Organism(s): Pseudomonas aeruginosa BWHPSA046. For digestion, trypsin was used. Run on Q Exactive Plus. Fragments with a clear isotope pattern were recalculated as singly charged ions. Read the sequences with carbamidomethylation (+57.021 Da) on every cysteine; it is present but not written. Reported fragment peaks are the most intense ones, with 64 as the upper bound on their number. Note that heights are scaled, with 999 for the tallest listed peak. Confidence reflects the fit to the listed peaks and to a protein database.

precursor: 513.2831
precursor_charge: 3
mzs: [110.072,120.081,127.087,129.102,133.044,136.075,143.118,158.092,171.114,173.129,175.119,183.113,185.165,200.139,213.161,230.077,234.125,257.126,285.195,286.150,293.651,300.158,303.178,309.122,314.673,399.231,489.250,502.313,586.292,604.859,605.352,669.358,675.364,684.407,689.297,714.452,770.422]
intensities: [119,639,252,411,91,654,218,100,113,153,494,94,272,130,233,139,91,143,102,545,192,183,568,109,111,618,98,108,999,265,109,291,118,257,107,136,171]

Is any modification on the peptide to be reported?
No.

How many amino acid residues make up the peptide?
Number of residues: 15.

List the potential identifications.
* VLDAAQAVAIPADQR (secure, 99%)

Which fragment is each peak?
* 143.118 = int(AV-CO)
* 158.092 = y1-NH3+
* 171.114 = int(AV)
* 175.119 = y1+
* 185.165 = a2+
* 213.161 = b2+
* 286.150 = y2-NH3+
* 293.651 = y5++
* 300.158 = int(LDA)
* 303.178 = y2+
* 399.231 = b4+
* 489.250 = y4+
* 586.292 = y5+
* 669.358 = b7+
* 770.422 = y7+

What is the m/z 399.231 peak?
Ion b4+ is the peak at m/z 399.231: the first 4 residues (VLDA), charge 1+.